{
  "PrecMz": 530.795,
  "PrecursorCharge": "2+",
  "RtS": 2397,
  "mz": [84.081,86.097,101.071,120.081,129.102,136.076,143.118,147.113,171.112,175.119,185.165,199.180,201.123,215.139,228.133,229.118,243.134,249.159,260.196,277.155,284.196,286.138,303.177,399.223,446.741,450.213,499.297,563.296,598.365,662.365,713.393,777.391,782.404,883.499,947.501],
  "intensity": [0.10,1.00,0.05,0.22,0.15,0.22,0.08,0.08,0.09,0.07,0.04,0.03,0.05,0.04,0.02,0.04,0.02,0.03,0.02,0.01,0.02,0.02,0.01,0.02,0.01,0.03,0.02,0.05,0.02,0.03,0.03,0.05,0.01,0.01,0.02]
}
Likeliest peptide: LGLDVIM[Oxidation]QR
Chance of being right: 0.99
Modified residues: oxidation on M7 | Theoretical neutral mass: 1059.5747 Da | Order not fixed by the main ion series: none
Peak identities: 86.097 is Imm-L/I, 101.071 is Imm-Q, 143.118 is a2, 171.112 is b2, 175.119 is y1, 201.123 is int(LD-CO), 229.118 is int(LD), 284.196 is b3, 286.138 is int(GLD), 303.177 is y2, 399.223 is b4, 450.213 is y3, 499.297 is y4-CH4SO, 563.296 is y4, 598.365 is y5-CH4SO, 662.365 is y5, 713.393 is y6-CH4SO, 777.391 is y6, 883.499 is y8-CH4SO, 947.501 is y8

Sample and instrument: Peptides were generated by digestion with trypsin. The mass spectrometer was Q Exactive HF.